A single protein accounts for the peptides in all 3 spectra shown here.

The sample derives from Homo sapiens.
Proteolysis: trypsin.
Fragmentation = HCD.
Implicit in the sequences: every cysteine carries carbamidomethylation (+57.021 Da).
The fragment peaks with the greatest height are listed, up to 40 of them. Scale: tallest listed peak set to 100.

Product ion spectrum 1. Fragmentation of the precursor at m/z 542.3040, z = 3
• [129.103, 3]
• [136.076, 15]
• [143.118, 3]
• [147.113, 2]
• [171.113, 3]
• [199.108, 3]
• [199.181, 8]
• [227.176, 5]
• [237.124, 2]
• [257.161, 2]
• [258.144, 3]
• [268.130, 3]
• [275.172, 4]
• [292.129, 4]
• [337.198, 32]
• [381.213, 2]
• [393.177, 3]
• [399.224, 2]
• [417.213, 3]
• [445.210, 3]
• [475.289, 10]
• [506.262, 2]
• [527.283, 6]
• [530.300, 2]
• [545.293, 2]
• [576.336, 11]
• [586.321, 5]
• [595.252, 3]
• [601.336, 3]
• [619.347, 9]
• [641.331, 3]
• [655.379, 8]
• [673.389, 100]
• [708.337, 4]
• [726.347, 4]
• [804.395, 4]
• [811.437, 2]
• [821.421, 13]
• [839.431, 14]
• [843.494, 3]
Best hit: ILTYQYGIPTSLQK - 99%
Fragment ions: 147.113 [y1]; 275.172 [y2]; 475.289 [y4]; 576.336 [y5]; 673.389 [y6]; 337.198 [y6²⁺]; 843.494 [y8]; 227.176 [b2]; 619.347 [b5]; 839.431 [b7]; 129.103 [y1-H2O]; 257.161 [y2-H2O]; 258.144 [y2-NH3]; 655.379 [y6-H2O]; 601.336 [b5-H2O]; 821.421 [b7-H2O]; 199.181 [a2]; 811.437 [a7]; 143.118 [int(GI-CO)]; 171.113 [int(GI)]; 199.108 [int(PT)]; 292.129 [int(YQ)]; 393.177 [int(TYQ)]; 399.224 [int(IPTS)]; 506.262 [int(LTYQ)]; 527.283 [int(PTSLQ)]; 136.076 [imm. Y]

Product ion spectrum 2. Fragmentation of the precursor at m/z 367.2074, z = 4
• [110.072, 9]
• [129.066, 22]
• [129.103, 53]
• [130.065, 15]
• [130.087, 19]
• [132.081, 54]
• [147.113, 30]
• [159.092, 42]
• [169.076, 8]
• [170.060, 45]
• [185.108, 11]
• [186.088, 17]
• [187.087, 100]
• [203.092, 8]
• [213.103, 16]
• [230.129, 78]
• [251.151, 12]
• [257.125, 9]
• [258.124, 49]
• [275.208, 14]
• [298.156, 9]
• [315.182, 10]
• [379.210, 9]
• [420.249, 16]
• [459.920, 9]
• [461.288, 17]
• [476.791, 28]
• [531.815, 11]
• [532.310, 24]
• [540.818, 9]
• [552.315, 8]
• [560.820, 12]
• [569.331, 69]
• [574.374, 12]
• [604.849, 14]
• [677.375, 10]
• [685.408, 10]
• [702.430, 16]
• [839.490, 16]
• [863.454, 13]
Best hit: AWAGQLHQLWKK - 99%
Fragment ions: 147.113 [y1]; 275.208 [y2]; 461.288 [y3]; 574.374 [y4]; 702.430 [y5]; 839.490 [y6]; 420.249 [y6²⁺]; 476.791 [y7²⁺]; 540.818 [y8²⁺]; 569.331 [y9²⁺]; 604.849 [y10²⁺]; 258.124 [b2]; 129.103 [y1-H2O]; 130.087 [y1-NH3]; 685.408 [y5-NH3]; 532.310 [y8-NH3²⁺]; 560.820 [y9-NH3²⁺]; 230.129 [a2]; 129.066 [int(AG)]; 186.088 [int(GQ)]; 251.151 [int(LH)]; 257.125 [int(AGQ)]; 315.182 [int(WK)]; 379.210 [int(QLH)]; 110.072 [imm. H]; 159.092 [imm. W]

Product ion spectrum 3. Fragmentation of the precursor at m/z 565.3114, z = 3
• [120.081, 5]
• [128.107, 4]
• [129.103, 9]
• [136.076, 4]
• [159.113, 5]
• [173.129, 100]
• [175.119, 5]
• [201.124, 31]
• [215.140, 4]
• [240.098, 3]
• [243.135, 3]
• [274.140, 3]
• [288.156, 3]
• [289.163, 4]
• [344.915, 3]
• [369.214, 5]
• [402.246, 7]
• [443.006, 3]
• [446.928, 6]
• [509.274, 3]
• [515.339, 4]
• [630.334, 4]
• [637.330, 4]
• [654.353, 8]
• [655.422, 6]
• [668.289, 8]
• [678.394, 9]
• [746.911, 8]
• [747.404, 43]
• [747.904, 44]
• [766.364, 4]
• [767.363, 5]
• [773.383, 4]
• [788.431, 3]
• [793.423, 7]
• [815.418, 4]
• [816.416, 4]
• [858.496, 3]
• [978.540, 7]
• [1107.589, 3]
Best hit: TVSVSLEGKN(deam)YLLNR - 99%
Fragment ions: 175.119 [y1]; 289.163 [y2]; 402.246 [y3]; 678.394 [y5]; 793.423 [y6]; 978.540 [y8]; 1107.589 [y9]; 654.353 [y11²⁺]; 747.404 [y13²⁺]; 201.124 [b2]; 288.156 [b3]; 788.431 [y14-NH3²⁺]; 369.214 [b4-H2O]; 173.129 [a2]; 215.140 [int(LE-CO)]; 243.135 [int(LE)]; 274.140 [int(SVS)]; 136.076 [imm. Y]; 747.904 [y13²⁺ iso1]

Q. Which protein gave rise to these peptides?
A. Trehalase (TREH, O43280).

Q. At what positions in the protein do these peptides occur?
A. AWAGQLHQLWKK (126-137), TVSVSLEGKNYLLNR (263-277), ILTYQYGIPTSLQK (444-457).

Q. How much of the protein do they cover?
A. covered=41; length=583 residues; coverage=7%